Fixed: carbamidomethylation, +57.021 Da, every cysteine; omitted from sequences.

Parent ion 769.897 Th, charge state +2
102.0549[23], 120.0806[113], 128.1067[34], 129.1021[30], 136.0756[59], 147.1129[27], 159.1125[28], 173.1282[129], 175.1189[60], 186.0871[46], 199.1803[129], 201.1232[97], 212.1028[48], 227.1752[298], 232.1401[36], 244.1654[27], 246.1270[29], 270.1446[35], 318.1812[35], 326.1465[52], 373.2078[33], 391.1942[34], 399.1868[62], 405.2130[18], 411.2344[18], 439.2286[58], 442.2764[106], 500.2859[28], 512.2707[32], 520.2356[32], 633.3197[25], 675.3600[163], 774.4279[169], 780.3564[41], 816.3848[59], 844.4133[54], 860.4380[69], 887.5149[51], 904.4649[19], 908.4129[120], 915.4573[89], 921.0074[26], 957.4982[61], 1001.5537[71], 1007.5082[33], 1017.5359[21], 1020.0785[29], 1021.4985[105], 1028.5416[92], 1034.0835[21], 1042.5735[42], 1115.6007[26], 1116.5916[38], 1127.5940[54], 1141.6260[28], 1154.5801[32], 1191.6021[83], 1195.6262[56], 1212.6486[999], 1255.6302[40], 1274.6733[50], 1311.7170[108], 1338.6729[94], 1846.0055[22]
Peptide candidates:
  TVFGLLQM(ox)IESER 0.99
Modified residues: oxidation on M8 | Molecular formula: C67H111N17O22S | Share of listed intensity explained: 27% | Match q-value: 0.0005
Peak annotations:
imm. E 102.0549
imm. F 120.0806
a2+ 173.1282
y1+ 175.1189
b2+ 201.1232
internal FGL 318.1812
y3+ 391.1942
b4+ 405.2130
b5-H2O+ 500.2859
y4+ 520.2356
y5+ 633.3197
y6+ 780.3564
y7-CH4SO+ 844.4133
y7+ 908.4129
y8-CH4SO+ 957.4982
b9-H2O+ 1001.5537
y8+ 1021.4985
y10+ 1191.6021
y11-CH4SO+ 1274.6733
y11+ 1338.6729

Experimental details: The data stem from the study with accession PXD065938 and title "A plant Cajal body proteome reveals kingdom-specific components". The sample under study is from Nicotiana benthamiana. Recorded for this sample: material: leaf nuclear fractions and isolated Cajal bodies; extract: fluorescence-activated sorted nuclei and particles, crosslink reversed; method: label-free, Orbitrap Exploris 480, top20 HCD; pooled peak list. The digesting enzyme was trypsin. Where isotope peaks gave a fragment's charge, it was converted to its singly charged m/z.